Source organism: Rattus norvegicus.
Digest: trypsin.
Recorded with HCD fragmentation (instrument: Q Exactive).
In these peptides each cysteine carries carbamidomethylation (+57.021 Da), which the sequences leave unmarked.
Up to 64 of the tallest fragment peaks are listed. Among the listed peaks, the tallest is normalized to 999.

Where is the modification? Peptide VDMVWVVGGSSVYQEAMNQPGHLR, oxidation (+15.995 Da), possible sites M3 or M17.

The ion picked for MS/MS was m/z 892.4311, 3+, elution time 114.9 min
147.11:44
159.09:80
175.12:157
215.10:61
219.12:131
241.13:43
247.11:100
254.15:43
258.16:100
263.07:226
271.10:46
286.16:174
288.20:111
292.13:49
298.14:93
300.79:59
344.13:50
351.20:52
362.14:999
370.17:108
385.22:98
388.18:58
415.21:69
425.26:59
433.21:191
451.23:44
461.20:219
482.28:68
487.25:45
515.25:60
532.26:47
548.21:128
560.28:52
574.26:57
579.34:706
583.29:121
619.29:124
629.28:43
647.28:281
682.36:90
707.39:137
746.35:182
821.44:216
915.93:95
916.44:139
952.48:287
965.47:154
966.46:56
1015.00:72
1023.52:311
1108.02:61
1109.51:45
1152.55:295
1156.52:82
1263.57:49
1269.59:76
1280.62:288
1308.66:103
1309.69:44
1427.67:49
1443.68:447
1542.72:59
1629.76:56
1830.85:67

The site is M3, and the peptide is written VDM(ox)VWVVGGSSVYQEAMNQPGHLR. Ion evidence (b3+ at 362.14, y9+ at 1023.52 and y12+ at 1443.68) fits M3, not M17.

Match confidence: high, 99%
Explained peaks: 159.09 imm W; 175.12 y1+; 215.10 b2+; 219.12 internal M(ox)V-CO; 247.11 internal M(ox)V; 258.16 internal VW-CO; 263.07 internal DM(ox); 286.16 internal VW; 288.20 y2+; 292.13 internal YQ; 298.14 b3-CH4SO+; 344.13 b3-H2O+; 362.14 b3+; 385.22 internal VWV; 425.26 y3+; 433.21 a4+; 461.20 b4+; 482.28 y4+; 532.26 internal M(ox)VWV; 579.34 y5+; 583.29 b5-CH4SO+; 619.29 a5+; 629.28 b5-H2O+; 647.28 b5+; 682.36 b6-CH4SO+; 707.39 y6+; 746.35 b6+; 821.44 y7+; 915.93 y17++; 916.44 y17++ isotope; 952.48 y8+; 965.47 y18++; 1015.00 y19++; 1023.52 y9+; 1108.02 y20++; 1152.55 y10+; 1263.57 y11-NH3+; 1280.62 y11+; 1443.68 y12+; 1542.72 y13+; 1629.76 y14+; 1830.85 y17+